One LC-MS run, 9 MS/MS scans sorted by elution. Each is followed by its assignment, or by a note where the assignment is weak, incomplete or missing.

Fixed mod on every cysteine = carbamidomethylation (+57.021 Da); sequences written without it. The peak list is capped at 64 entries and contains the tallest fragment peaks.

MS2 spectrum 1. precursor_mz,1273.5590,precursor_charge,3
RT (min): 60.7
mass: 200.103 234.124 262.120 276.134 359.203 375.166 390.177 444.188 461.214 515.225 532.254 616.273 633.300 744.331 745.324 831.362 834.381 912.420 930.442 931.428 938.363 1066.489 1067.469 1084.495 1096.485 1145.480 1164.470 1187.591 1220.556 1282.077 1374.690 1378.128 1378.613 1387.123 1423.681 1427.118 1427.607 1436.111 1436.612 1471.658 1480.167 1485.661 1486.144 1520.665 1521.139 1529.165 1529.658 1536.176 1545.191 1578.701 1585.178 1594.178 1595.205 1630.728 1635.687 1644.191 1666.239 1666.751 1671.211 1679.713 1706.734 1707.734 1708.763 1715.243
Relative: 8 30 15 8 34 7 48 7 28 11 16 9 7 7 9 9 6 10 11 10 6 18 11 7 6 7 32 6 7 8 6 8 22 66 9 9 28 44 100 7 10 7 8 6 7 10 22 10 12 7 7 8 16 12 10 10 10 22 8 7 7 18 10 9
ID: NFQAATESVPNSGNIHNGSLEQTEEPETSSHS[+79.9663]PSR [65%]; or NFQAATESVPNSGNIHNGSLEQTEEPETSS[+79.9663]HSPSR [15%]; or NFQAATESVPNSGNIHNGSLEQTEEPETS[+79.9663]SHSPSR [10%]; or something unlisted [10%]
The peaks do not settle the modification site.
From protein: Protein FAM193A (FAM193A, P78312); Organism: Homo sapiens
Fragment annotation (first sequence): 1436.612 y26 2+ M+1, 1387.123 y26-H3PO4 2+, 390.177 b3, 1436.111 y26 2+, 359.203 y3, 1164.470 y10, 234.124 a2, 461.214 b4, 1427.607 y26-NH3 2+, 1529.658 y28 2+ M+1, 1666.751 y32-H3PO4 2+ M+1, 1066.489 y10-H3PO4, 532.254 b5, 1595.205 y30-H3PO4 2+, 262.120 b2, 1630.728 y31-H3PO4 2+, 515.225 b5-NH3, 930.442 b9-H2O, 1635.687 y30-NH3 2+, 1644.191 y30 2+, 1480.167 y28-H3PO4 2+, 1666.239 y32-H3PO4 2+, 1529.165 y28 2+, 745.324 b7-NH3, 831.362 b8-H2O, 1427.118 y26-H2O 2+, 616.273 b6-NH3, 1715.243 y32 2+, 200.103 internal QA, 276.134 internal FQ, 1671.211 y31-NH3 2+, 633.300 b6, 1706.734 y32-NH3 2+, 444.188 b4-NH3, 744.331 b7-H2O, 1679.713 y31 2+, 1485.661 y27 2+, 1585.178 y29-NH3 2+, 1578.701 b30 2+, 1084.495 b21 2+, 1520.665 y28-NH3 2+, 938.363 y8, 834.381 b16 2+

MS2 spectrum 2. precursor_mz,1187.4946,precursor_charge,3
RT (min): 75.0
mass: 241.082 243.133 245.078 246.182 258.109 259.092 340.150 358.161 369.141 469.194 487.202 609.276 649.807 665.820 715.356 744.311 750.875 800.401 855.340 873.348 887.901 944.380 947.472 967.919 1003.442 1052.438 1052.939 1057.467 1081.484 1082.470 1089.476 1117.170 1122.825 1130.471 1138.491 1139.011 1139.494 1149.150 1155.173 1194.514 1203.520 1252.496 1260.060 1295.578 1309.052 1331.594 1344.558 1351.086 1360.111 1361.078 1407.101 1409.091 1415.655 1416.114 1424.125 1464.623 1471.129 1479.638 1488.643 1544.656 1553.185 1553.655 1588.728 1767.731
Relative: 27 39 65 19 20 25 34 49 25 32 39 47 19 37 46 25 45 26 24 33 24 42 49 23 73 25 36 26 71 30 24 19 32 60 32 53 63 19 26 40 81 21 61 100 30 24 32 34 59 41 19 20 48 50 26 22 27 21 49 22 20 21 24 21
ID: EDLEEQEALEDGVACADEKAES[+79.9663]DGEEKEEVK [99%]
Formula: C140H223N36O68PS; Calculated monoisotopic mass: 3559.4557 Da; Explained intensity: 65%; Cleavages seen: 11 of 30; From protein: Small subunit processome component 20 homolog (UTP20, O75691); Organism: Homo sapiens
Fragment annotation: 1295.578 y24-H3PO4 2+, 1203.520 y22-H3PO4 2+, 1003.442 y18-H3PO4 2+, 1081.484 y20-H3PO4 2+, 245.078 b2, 1260.060 y23-H3PO4 2+, 1130.471 y20 2+, 1360.111 y25-H3PO4 2+, 1139.011 y21-H3PO4 2+, 358.161 b3, 947.472 y8, 1488.643 y27-H3PO4 2+, 944.380 b8, 243.133 internal LE, 487.202 b4, 1052.939 y18 2+ M+1, 340.150 b3-H2O, 873.348 b7, 1344.558 y24 2+, 469.194 b4-H2O, 1309.052 y23 2+, 241.082 internal EE-H2O, 1424.125 y26-H3PO4 2+, 1057.467 b9, 744.311 b6, 259.092 internal EE, 1052.438 y18 2+, 855.340 b7-H2O, 887.901 y16-H3PO4 2+, 1331.594 y12-H3PO4, 1588.728 y14-H3PO4, 967.919 y17-H3PO4 2+, 1464.623 y26-NH3 2+, 1544.656 b28-H3PO4 2+, 1252.496 y22 2+, 258.109 internal EQ, 1409.091 y25 2+, 1553.185 y28-H3PO4 2+, 246.182 y2

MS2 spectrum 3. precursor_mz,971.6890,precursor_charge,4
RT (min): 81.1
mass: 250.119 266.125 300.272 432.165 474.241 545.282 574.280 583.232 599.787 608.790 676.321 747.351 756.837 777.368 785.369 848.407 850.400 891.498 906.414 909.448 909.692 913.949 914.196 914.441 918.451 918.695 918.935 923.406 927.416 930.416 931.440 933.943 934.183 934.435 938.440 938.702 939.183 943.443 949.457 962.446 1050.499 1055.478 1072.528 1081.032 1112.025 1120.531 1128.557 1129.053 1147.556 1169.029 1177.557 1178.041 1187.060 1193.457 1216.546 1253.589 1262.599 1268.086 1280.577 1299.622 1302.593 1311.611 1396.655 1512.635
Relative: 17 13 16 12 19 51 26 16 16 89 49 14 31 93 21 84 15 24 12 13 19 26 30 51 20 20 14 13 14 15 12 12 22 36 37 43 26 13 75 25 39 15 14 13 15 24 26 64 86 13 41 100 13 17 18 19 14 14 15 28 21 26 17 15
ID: QHS[+79.9663]NPGHAGPFPVVSVHNTTINPTS[+79.9663]PTTATMANANR [30%]; or QHSNPGHAGPFPVVS[+79.9663]VHNTTINPTS[+79.9663]PTTATMANANR [20%]; or QHSNPGHAGPFPVVSVHNTT[+79.9663]INPTS[+79.9663]PTTATMANANR [15%]; or QHSNPGHAGPFPVVSVHNT[+79.9663]TINPTS[+79.9663]PTTATMANANR [10%]; or something unlisted [25%]
The peaks do not settle the modification site.
Fragment annotation (first sequence): 1178.041 b22-NH3 2+, 777.368 y7, 608.790 y12-H3PO4 2+, 1147.556 y11, 848.407 y8, 949.457 y9, 545.282 y5, 676.321 y6, 1177.557 b22-H2O 2+, 1050.499 y10, 756.837 y14 2+, 574.280 y11 2+, 962.446 y18-H2O 2+, 1120.531 b21-H2O 2+, 474.241 y4, 1193.457 b11-NH3, 1512.635 y14, 266.125 b2, 931.440 y9-H2O, 906.414 b17-NH3 2+

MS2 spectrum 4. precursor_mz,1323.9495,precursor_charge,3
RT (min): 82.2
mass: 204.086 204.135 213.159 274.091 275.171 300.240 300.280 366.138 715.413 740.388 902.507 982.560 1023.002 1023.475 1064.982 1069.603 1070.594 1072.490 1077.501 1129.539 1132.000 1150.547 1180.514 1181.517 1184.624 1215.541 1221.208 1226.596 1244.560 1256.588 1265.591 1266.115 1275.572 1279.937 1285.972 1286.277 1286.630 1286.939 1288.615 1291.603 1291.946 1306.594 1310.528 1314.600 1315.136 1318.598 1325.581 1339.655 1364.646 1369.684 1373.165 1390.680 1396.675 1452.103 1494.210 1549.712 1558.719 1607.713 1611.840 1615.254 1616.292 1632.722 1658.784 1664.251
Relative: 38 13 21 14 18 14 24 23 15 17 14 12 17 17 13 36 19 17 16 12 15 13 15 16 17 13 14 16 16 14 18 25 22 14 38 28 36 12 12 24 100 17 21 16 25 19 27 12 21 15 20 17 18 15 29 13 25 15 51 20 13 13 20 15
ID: VLEESSIENQDVS[+79.9663]QERPHSNGELQDSGPLAQQLAGK [50%]; or VLEESSIENQDVSQERPHS[+79.9663]NGELQDSGPLAQQLAGK [35%]; or something unlisted [15%]
The peaks do not settle the modification site.
From protein: Bridge-like lipid transfer protein family member 3A (BLTP3A, Q6BDS2); Organism: Homo sapiens
Fragment annotation (first sequence): 1611.840 y16, 1069.603 y11, 213.159 b2, 275.171 y3, 740.388 b7-H2O, 1184.624 y12, 1244.560 b11, 715.413 y7, 204.135 y2, 982.560 y10, 1129.539 b10

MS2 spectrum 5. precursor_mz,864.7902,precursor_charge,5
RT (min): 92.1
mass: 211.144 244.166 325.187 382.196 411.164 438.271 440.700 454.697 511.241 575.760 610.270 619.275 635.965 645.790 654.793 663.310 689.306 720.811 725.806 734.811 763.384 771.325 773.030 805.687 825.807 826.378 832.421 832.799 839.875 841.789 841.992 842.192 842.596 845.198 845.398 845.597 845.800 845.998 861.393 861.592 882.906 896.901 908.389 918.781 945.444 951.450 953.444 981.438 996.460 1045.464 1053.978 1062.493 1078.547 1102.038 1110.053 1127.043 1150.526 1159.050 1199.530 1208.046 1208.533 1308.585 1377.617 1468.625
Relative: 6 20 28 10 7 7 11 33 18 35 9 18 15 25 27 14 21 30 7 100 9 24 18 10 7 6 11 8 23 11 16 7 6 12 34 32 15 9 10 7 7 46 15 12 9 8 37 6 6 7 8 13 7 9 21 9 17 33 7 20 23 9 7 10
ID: DREGPTDHLESACPLNLPLQNNHTAADM[+15.9949]YLS[+79.9663]PVRS[+79.9663]PK [50%]; or DREGPTDHLESACPLNLPLQNNHT[+79.9663]AADM[+15.9949]YLSPVRS[+79.9663]PK [40%]; or something unlisted [10%]
The peaks do not settle the modification site.
From protein: Retinoblastoma-associated protein (RB1, P06400); Organism: Homo sapiens
Fragment annotation (first sequence): 734.811 b13 2+, 896.901 b16 2+, 953.444 b17 2+, 575.760 b10 2+, 845.398 parent-H3PO4 5+ M+1, 1159.050 y20-H3PO4 2+, 454.697 b8 2+, 845.597 parent-H3PO4 5+ M+2, 325.187 internal PLN, 654.793 b12 2+, 645.790 b12-H2O 2+, 771.325 b7, 839.875 b15 2+, 1208.046 y20 2+, 244.166 y2, 511.241 b9 2+, 619.275 b11 2+, 1150.526 b10, 841.992 y36 5+ M+1, 845.800 parent-H3PO4 5+ M+3, 635.965 b17 3+, 908.389 b8, 845.198 parent-H3PO4 5+, 832.421 y7-H3PO4, 841.789 y36 5+, 805.687 y20 3+, 1468.625 b13, 382.196 y6 2+, 861.393 parent-NH3 5+, 763.384 y6, 610.270 b11-H2O 2+, 1308.585 b12, 1053.978 y18-H3PO4 2+, 951.450 b26 3+, 1199.530 y20-NH3 2+, 411.164 y3, 842.192 y36 5+ M+2, 438.271 internal PLNL, 725.806 b13-H2O 2+, 861.592 parent-NH3 5+ M+1, 211.144 internal PL

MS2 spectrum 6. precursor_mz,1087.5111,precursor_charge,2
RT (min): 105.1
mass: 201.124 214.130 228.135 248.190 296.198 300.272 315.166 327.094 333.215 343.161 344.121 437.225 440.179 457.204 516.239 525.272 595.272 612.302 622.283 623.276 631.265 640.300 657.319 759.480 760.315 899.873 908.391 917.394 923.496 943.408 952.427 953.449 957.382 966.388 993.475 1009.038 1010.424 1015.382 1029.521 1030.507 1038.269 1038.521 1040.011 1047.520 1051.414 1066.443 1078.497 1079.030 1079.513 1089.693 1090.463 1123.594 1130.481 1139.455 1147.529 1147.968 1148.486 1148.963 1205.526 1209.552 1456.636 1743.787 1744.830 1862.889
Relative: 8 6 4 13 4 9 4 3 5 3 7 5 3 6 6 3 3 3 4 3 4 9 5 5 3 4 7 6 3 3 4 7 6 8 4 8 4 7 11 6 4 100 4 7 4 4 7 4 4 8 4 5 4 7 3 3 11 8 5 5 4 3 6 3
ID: GRPGS[+79.9663]GTSGVDSLSNFIESVK [40%]; or GRPGSGTS[+79.9663]GVDSLSNFIESVK [35%]; or GRPGSGT[+79.9663]SGVDSLSNFIESVK [15%]
The peaks do not settle the modification site.
From protein: RNA-binding protein 12B (RBM12B, Q8IXT5); Organism: Homo sapiens
Fragment annotation (first sequence): 1038.521 parent-H3PO4 2+, 953.449 b11-H3PO4, 1078.497 parent-H2O 2+, 214.130 b2, 1123.594 y10, 333.215 y3, 437.225 b5-H3PO4, 1051.414 b11, 315.166 internal LSN, 1862.889 y19-H3PO4, 923.496 y8

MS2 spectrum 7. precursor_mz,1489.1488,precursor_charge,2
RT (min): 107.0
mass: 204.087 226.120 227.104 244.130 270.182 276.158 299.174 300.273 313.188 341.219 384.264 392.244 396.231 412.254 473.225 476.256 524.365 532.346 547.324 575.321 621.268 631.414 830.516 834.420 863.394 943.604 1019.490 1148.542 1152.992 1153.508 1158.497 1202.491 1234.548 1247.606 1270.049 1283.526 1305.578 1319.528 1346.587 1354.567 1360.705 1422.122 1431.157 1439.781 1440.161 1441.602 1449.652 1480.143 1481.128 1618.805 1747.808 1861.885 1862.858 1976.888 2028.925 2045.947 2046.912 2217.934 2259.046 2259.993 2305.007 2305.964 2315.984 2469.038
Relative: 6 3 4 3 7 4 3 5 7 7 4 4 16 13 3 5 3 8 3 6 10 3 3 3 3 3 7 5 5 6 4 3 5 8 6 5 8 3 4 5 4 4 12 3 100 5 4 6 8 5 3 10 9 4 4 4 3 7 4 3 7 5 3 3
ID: GLVAAYSGDS[+79.9663]DNEEELVERLESEEEK [50%]; or GLVAAYS[+79.9663]GDSDNEEELVERLESEEEK [45%]
The peaks do not settle the modification site.
From protein: RNA-binding protein 5 (RBM5, P52756); Organism: Homo sapiens
Fragment annotation (first sequence): 1440.161 parent-H3PO4 2+, 412.254 b5, 1861.885 y15, 621.268 y5, 1305.578 y23-H3PO4 2+, 1247.606 y10, 2305.007 y20-H3PO4, 1019.490 y8, 341.219 b4, 2217.934 y19-H3PO4, 270.182 b3, 1270.049 y22-H3PO4 2+, 1480.143 parent-H2O 2+, 575.321 b6, 1148.542 y9, 1618.805 y13, 1283.526 y21 2+, 1152.992 y20-H3PO4 2+, 1354.567 y23 2+, 1234.548 y21-H3PO4 2+, 1360.705 y11, 384.264 a5, 2045.947 y17-H3PO4, 276.158 y2, 2259.046 b21-H3PO4, 1976.888 y16, 863.394 y7, 547.324 a6, 1747.808 y14, 2315.984 y19

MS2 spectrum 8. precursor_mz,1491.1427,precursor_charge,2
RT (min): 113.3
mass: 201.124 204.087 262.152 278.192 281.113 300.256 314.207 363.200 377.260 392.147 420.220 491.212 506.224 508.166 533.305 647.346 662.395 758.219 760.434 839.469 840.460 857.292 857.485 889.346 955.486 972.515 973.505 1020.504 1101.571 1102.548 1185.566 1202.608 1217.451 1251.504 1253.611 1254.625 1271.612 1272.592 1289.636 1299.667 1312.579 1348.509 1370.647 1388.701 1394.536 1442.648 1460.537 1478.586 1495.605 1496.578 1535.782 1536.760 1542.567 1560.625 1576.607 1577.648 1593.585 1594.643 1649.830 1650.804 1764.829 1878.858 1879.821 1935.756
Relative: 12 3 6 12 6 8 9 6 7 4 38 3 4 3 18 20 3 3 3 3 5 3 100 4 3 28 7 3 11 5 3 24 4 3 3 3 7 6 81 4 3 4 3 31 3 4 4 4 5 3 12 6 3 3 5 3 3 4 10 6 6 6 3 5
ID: TVLYNDDS[+79.9663]DNDNFVSTEDPLNLGTSR [99%]
Formula: C121H186N33O53P; Calculated monoisotopic mass: 2980.2611 Da; Explained intensity: 76%; Cleavages seen: 18 of 25; From protein: Bromodomain and WD repeat-containing protein 3 (BRWD3, Q6RI45); Organism: Homo sapiens
Fragment annotation: 857.485 y8, 1289.636 y12, 420.220 y4, 1388.701 y13, 972.515 y9, 1202.608 y11, 647.346 y6, 533.305 y5, 1535.782 y14, 201.124 b2, 1101.571 y10, 1649.830 y15, 314.207 b3, 1271.612 y12-H2O, 262.152 y2, 1272.592 y12-NH3, 1878.858 y17, 1764.829 y16, 363.200 y3, 1495.605 b13-H3PO4, 840.460 y8-NH3, 506.224 internal LYND, 1217.451 b10, 760.434 y7, 1593.585 b13, 839.469 y8-H2O, 508.166 internal YNDD, 955.486 y9-NH3, 1185.566 y11-NH3

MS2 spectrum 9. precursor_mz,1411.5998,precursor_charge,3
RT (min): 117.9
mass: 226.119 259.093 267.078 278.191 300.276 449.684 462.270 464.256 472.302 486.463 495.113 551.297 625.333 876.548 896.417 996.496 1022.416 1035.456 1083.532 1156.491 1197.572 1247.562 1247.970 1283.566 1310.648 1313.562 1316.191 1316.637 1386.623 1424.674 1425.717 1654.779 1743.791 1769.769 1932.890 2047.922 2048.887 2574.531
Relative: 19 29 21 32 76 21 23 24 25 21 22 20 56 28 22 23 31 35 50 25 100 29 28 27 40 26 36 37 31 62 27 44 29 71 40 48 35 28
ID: TS[+79.9663]PLTS[+79.9663]PTNCSHGGLSPSMLDYDTENLNSEEIYSSLR [20%]; or TSPLTS[+79.9663]PTNCSHGGLS[+79.9663]PSMLDYDTENLNSEEIYSSLR [15%]; or TS[+79.9663]PLTSPTNCSHGGLS[+79.9663]PSMLDYDTENLNSEEIYSSLR [15%]; or TSPLTSPTNCSHGGLS[+79.9663]PS[+79.9663]MLDYDTENLNSEEIYSSLR [10%]; or something unlisted [40%]
The peaks do not settle the modification site.
Fragment annotation (first sequence): 1197.572 y10, 1424.674 y12, 625.333 y5, 1083.532 y9, 2047.922 y17, 1654.779 y14, 1310.648 y11, 1932.890 y16, 1386.623 y25-H2O 2+, 1743.791 y31 2+, 259.093 internal EE, 462.270 y4, 996.496 y8

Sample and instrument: Sample origin: Homo sapiens. Conditions of this sample: strain: Jurkat (CD22BBz CAR clone) co-incubated with NALM6; material: cells; time: 15 min co-incubation; extract: phosphopeptides (TiO2 and Fe-NTA enrichment); fraction: high pH fraction 5. Proteolysis: trypsin. The peptide ions were fragmented by HCD; the mass spectrometer was Q Exactive HF-X.